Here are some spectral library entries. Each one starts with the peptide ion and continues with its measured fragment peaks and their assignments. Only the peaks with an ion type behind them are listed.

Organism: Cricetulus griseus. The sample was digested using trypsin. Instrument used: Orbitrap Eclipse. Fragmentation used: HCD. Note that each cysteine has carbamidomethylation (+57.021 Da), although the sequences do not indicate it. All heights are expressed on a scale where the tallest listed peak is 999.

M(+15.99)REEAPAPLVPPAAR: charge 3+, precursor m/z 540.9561
175.118 ... 199 = y1
414.241 ... 143 = y4
449.708 ... 135 = b8^2
450.211 ... 150 = b8^2 iso1
511.299 ... 999 = y5
610.366 ... 233 = y6
633.265 ... 268 = b5
737.360 ... 159 = b7-CH4SO
801.355 ... 702 = b7
820.497 ... 206 = y8
1011.499 ... 182 = b9
Match probability: 99%

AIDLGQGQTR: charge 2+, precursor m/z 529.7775
112.087 ... 31 = Imm-R-NH3
157.133 ... 999 = a2
175.118 ... 233 = y1
185.128 ... 297 = b2
201.123 ... 174 = internal-ID-CO
229.116 ... 113 = internal-ID
276.167 ... 36 = y2
286.141 ... 34 = internal-DLG
300.154 ... 580 = b3
444.221 ... 46 = y4-NH3
461.245 ... 241 = y4
572.276 ... 33 = y5-NH3
589.301 ... 160 = y5
598.315 ... 45 = b6
629.301 ... 55 = y6-NH3
646.324 ... 883 = y6
759.408 ... 369 = y7
856.427 ... 51 = y8-H2O
857.412 ... 47 = y8-NH3
874.434 ... 967 = y8
Match probability: 90%

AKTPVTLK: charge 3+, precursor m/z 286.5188
129.102 ... 957 = y1-H2O
130.086 ... 523 = y1-NH3
147.112 ... 999 = y1
199.623 ... 104 = b4^2
200.139 ... 136 = b2
242.187 ... 54 = y2-H2O
260.196 ... 220 = y2
270.181 ... 85 = y5-H2O^2
279.184 ... 53 = y5^2
301.187 ... 133 = b3
361.244 ... 520 = y3
380.230 ... 82 = b4-H2O
398.237 ... 252 = b4
557.363 ... 59 = y5
Match probability: 99%